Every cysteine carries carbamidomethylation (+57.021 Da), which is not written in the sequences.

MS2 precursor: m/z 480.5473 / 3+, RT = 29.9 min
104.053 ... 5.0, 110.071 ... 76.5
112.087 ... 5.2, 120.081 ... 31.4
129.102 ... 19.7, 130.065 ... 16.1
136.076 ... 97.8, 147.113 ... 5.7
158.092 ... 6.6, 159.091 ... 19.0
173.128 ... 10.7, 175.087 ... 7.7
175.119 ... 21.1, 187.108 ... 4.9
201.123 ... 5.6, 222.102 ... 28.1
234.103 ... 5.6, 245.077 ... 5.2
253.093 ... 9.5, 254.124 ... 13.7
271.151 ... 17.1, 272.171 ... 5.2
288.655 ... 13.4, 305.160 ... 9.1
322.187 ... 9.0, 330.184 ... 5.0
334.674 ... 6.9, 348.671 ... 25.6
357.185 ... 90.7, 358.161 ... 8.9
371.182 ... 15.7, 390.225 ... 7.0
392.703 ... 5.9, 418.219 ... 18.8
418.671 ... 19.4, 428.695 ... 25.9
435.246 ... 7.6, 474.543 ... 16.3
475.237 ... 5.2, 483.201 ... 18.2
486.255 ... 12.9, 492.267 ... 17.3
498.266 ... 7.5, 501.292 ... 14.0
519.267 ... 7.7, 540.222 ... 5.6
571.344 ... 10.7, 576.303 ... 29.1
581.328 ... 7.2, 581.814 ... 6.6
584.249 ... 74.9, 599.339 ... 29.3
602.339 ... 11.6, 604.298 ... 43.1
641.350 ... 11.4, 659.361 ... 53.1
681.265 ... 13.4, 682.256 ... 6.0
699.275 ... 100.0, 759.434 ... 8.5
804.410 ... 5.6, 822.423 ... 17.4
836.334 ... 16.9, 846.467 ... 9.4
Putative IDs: unidentified

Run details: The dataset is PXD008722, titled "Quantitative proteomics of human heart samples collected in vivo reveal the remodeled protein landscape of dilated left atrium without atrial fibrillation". The sample was obtained from Homo sapiens. Recorded for this sample: material: right atrium biopsy; clinical group: mitral valve regurgitation; fraction: 4. Digested with trypsin. Tandem mass spectra were obtained on Q Exactive by means of HCD fragmentation.